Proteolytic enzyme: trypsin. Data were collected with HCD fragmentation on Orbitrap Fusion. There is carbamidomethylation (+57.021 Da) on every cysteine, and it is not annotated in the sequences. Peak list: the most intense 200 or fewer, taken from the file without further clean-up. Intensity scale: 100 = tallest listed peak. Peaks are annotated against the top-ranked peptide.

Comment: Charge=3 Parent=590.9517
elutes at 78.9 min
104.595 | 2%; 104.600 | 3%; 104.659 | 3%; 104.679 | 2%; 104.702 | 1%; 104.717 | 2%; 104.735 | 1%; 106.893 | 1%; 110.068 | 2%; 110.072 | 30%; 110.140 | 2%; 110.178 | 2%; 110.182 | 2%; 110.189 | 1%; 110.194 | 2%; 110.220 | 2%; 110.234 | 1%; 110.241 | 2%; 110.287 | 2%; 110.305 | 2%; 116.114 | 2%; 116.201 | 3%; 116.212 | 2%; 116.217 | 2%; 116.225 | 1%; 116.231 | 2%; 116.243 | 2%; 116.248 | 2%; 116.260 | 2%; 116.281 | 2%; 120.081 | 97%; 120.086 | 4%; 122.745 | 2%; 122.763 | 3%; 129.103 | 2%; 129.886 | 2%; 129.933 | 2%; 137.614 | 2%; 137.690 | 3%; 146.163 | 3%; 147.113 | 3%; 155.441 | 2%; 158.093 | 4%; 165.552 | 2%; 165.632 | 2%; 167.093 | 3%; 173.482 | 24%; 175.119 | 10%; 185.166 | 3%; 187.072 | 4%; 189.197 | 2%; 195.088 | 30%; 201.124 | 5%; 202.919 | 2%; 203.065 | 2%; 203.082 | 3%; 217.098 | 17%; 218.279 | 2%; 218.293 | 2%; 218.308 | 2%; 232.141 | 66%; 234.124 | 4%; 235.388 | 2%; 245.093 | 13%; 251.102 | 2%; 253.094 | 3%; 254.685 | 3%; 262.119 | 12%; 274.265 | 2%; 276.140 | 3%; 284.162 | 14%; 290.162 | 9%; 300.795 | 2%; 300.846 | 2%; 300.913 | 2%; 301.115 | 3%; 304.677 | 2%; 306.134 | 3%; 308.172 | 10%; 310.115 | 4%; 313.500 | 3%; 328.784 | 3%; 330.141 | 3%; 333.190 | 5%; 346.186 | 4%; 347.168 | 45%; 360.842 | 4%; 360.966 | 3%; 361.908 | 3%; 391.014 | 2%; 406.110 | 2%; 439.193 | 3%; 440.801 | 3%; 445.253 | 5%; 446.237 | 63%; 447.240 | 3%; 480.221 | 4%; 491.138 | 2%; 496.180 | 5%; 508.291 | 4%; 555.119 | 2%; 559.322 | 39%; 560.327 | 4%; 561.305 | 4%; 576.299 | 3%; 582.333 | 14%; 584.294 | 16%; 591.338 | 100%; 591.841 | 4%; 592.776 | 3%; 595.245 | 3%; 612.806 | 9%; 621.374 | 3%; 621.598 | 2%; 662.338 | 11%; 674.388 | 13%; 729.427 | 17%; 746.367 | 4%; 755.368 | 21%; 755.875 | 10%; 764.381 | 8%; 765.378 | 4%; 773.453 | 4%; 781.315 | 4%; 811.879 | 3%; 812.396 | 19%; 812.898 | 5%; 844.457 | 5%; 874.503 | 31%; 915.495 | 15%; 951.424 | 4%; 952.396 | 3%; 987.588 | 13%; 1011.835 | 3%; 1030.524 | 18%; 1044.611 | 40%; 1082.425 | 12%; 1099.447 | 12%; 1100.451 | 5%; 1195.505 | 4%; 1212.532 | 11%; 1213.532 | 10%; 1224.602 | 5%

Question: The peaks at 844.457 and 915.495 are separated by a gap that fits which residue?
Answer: The peaks are 71.038 apart, matching alanine (A) with residue mass 71.037.

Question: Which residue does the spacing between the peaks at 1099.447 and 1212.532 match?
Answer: Between the peaks lies a gap of 113.085, matching leucine or isoleucine (L/I), for which the residue mass is 113.084.

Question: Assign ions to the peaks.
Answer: 175.119 is y1, 232.141 is y2, 347.168 is y3, 446.237 is y4, 559.322 is y5, 729.427 is y7, 844.457 is y8, 915.495 is y9, 1030.524 is y10, 584.294 is y11²⁺, 1224.602 is y12, 612.806 is y12²⁺, 662.338 is y13²⁺, 755.368 is y15²⁺, 812.396 is y16²⁺, 262.119 is b2, 1099.447 is b11, 1212.532 is b12, 158.093 is y1-NH3, 330.141 is y3-NH3, 746.367 is y15-H2O²⁺, 245.093 is b2-NH3, 1082.425 is b11-NH3, 1195.505 is b12-NH3, 234.124 is a2, 167.093 is int. GH-CO, 187.072 is int. GE, 195.088 is int. GH, 253.094 is int. HD, 301.115 is int. NGE, 310.115 is int. GHD, 110.072 is imm. H, 120.081 is imm. F, 447.240 is y4 M+1, 560.327 is y5 M+1, 755.875 is y15²⁺ M+1, 812.898 is y16²⁺ M+1, 1100.451 is b11 M+1, 1213.532 is b12 M+1

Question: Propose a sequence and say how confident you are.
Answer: FNGEVGHDADGLIVN(+0.98)GR
How sure: very high, 99%

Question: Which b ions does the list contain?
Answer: b2, b11 and b12.

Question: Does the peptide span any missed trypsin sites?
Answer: No.

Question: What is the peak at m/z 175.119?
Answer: The peak at m/z 175.119 belongs to y1, i.e. the last residue (R), charge 1+.